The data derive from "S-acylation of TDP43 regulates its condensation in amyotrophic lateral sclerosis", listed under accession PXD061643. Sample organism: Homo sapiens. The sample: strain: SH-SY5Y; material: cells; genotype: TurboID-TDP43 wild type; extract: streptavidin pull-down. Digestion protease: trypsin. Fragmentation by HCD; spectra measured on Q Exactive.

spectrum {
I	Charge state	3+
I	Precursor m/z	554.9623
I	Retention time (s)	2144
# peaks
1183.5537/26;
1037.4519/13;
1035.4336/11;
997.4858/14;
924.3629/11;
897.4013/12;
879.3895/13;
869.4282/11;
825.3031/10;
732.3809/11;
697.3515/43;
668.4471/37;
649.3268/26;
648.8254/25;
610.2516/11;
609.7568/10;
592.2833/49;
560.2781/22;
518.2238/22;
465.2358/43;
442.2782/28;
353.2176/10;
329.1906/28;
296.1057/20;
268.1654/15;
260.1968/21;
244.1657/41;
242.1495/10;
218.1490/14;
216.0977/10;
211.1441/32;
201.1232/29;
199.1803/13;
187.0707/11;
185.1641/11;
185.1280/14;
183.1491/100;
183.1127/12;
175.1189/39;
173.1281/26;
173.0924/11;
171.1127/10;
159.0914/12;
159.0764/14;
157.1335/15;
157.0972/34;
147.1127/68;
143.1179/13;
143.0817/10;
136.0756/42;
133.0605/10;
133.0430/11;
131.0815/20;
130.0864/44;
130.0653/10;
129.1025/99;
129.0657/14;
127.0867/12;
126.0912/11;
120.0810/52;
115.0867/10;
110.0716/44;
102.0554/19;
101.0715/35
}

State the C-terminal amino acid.
Lysine, K.

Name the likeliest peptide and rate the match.
VGIPIGEGAHDEEVLK
Confidence: 0.99
Close rivals: nothing close

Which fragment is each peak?
129.10 [a2]; 147.11 [y1]; 592.28 [y11^2+]; 110.07 [immonium H]; 130.09 [y1-NH3]; 697.35 [y13^2+]; 465.24 [y13^3+]; 157.10 [b2]; 649.33 [y12^2+ iso1]; 1183.55 [y11]; 648.83 [y12^2+]; 260.20 [y2]; 102.06 [immonium E]; 268.17 [int(GIP)]; 997.49 [y9]; 869.43 [y7]; 732.38 [y6]